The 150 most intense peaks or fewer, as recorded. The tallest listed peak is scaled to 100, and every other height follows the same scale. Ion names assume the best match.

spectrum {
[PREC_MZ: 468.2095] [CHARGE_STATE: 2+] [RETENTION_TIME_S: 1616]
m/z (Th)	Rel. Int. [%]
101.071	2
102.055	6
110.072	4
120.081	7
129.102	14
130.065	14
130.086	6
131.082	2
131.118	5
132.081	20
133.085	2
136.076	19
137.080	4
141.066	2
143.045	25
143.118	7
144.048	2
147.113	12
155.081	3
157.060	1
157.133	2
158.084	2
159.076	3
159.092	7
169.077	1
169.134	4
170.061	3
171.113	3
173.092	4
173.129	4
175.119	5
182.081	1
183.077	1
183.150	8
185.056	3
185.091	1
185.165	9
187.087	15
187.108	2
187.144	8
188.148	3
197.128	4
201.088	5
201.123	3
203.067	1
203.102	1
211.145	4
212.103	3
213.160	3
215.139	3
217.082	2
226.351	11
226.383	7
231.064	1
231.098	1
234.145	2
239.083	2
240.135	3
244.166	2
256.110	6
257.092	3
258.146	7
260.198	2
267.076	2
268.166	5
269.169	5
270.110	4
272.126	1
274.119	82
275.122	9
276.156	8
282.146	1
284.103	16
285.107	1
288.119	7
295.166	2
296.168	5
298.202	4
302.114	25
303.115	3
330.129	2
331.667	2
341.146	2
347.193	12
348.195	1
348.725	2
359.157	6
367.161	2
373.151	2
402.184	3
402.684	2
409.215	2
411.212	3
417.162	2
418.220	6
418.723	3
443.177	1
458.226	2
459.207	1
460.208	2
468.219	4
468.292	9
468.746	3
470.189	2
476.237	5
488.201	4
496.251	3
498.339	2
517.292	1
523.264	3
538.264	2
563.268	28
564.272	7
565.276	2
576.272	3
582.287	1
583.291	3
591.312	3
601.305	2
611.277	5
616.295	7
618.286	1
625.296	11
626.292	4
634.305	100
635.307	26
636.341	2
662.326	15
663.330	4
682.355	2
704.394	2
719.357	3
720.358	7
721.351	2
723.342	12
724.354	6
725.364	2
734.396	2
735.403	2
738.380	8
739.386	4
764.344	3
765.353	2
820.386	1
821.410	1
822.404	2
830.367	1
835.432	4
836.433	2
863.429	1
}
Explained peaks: 147.113: y1 +K | 276.156: y2 +E | 347.193: y3 +A | 476.237: y4 +E | 563.268: y5 +S | 634.305: y6 +A | 820.386: y7 +W | 302.114: b2 +DW | 373.151: b3 +A | 129.102: y1-H2O | 130.086: y1-NH3 | 258.146: y2-H2O | 458.226: y4-H2O | 616.295: y6-H2O | 402.184: y7-NH3++ | 284.103: b2-H2O | 274.119: a2 | 459.207: parent-H2O++ | 131.082: int(AS-CO) | 141.066: int(AS-H2O) | 159.076: int(AS) | 173.092: int(EA-CO) | 183.077: int(EA-H2O) | 201.088: int(EA) | 217.082: int(SE) | 270.110: int(ASE-H2O) | 288.119: int(ASE) | 330.129: int(EAE) | 359.157: int(ASEA) | 417.162: int(SEAE) | 102.055: immonium E | 159.092: immonium W | 275.122: a2 13C | 285.107: b2-H2O 13C | 303.115: b2 13C | 348.195: y3 13C | 402.684: y7-NH3++ 13C | 564.272: y5 13C | 565.276: y5 13C2 | 635.307: y6 13C
Leading candidate: DWASEAEK - 99%
Molecular formula: C40H58N10O16
Theoretical neutral mass: 934.4032 Da
Matched intensity: 49%
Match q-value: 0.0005
Source protein: Cingulin (CGN, Q9P2M7)
Position in protein: 896-903

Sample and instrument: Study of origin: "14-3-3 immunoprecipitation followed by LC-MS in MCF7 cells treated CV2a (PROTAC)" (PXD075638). Species sampled: Homo sapiens. The study tests whether a molecular glue-based PROTAC (CV2a), linking a 14-3-3/ERα stabilizer to a VHL ligand, stabilizes the 14-3-3/ERα complex in cells. MCF7 cells were treated with vehicle (DMSO) or 10 µM CV2a for 6 or 24 h, and endogenous 14-3-3 was immunoprecipitated and its interactors were profiled by label-free LC-MS/MS. Pan-14-3-3 antibody immunoprecipitation from 1 mg lysate on protein A/G magnetic beads, on-bead trypsin digestion, C18 desalting; nanoLC C18 50 cm, 68 min gradient, Orbitrap Exploris 480, DDA HCD positive mode. Sample conditions: strain: MCF7; material: cells; extract: pan-14-3-3 immunoprecipitation. The digesting enzyme was trypsin. Recorded with HCD fragmentation (instrument: Orbitrap Exploris 480).